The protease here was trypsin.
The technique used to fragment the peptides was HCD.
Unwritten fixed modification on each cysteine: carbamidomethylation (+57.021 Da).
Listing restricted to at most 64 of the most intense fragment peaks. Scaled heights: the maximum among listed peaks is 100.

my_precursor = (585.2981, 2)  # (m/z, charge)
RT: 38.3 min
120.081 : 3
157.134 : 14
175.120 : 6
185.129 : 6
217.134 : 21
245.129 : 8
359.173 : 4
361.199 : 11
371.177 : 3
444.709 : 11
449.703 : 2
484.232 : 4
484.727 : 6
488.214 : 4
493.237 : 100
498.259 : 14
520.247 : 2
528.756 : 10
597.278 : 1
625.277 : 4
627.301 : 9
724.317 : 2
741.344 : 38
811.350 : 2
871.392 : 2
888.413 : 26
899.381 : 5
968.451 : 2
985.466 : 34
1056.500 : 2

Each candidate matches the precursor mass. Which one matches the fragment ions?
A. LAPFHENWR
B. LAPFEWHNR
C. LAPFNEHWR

The answer is C.

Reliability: 0.99
Fragment matches:
y(1): 175.120
y(2): 361.199
y(3): 498.259
y(4): 627.301
y(5): 741.344
y(5)^2: 371.177
y(6): 888.413
y(6)^2: 444.709
y(7): 985.466
y(7)^2: 493.237
y(8): 1056.500
y(8)^2: 528.756
b(2): 185.129
y(5)-NH3: 724.317
y(6)-NH3: 871.392
y(7)-H2O^2: 484.232
y(7)-NH3^2: 484.727
y(8)-NH3^2: 520.247
a(2): 157.134
int. PF-CO: 217.134
int. PF: 245.129
int. PFN: 359.173
int. PFNE: 488.214
int. PFNEH: 625.277
int. PFNEHW: 811.350
imm(F): 120.081